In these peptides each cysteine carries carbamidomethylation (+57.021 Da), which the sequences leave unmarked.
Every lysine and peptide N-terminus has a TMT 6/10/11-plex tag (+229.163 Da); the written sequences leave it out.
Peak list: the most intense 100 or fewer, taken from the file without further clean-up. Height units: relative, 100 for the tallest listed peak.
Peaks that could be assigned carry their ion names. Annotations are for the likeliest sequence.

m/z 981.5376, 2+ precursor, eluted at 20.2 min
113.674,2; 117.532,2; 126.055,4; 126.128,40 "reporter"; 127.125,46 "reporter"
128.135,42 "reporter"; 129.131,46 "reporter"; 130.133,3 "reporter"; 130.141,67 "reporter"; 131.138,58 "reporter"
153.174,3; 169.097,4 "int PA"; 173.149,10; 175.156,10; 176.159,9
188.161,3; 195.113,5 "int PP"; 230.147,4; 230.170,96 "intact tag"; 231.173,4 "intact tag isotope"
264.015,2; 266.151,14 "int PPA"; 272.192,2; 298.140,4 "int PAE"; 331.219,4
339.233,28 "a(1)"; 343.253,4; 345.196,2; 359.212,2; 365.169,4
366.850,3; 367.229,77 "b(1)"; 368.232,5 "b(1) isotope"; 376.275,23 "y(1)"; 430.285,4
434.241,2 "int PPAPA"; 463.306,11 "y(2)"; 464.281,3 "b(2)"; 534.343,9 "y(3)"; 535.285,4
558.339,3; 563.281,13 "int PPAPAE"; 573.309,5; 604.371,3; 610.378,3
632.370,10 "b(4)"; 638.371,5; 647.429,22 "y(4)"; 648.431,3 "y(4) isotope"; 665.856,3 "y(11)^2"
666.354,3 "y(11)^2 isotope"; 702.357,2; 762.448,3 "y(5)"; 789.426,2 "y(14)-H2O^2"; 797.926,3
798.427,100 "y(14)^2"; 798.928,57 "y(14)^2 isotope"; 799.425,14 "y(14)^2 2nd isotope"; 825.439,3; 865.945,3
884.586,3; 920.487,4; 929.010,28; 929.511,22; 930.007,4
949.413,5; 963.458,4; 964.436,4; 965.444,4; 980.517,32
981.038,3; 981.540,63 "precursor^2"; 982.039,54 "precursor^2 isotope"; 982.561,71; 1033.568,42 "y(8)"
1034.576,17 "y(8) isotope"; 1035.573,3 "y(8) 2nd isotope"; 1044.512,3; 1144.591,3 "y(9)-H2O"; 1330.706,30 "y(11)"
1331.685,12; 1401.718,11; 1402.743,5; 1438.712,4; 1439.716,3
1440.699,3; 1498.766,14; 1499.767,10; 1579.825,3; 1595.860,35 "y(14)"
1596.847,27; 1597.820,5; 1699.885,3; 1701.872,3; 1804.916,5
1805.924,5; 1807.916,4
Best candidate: HPPAPAEPSSDLASK
Certainty: confident, 99%
PTMs: only the fixed ones
Elemental formula: C81[13C]8H142N20[15N]2O27
Theoretical neutral mass: 1961.0624 Da
Error: -0.9 ppm
Share of listed intensity explained: 72%
Cleavages seen: 9 of 14
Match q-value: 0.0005
Protein: Ribosome-binding protein 1 (RRBP1, Q9P2E9)
Residues: 1099-1113
Protein's organism: Homo sapiens
Precursor neutral mass: 1961.061 Da
Order taken from the database: P3-A4, P5-E7, P8-S10

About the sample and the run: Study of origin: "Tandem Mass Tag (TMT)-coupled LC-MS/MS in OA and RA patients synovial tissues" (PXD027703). Sample from Homo sapiens. Experimental condition: run type: fraction series; material: synovial tissue; mixed groups: rheumatoid arthritis pools and osteoarthritis pools; extract: high pH reversed-phase peptide fraction. Enzymatic digestion was performed using trypsin. Instrument: Q Exactive (fragmentation by HCD).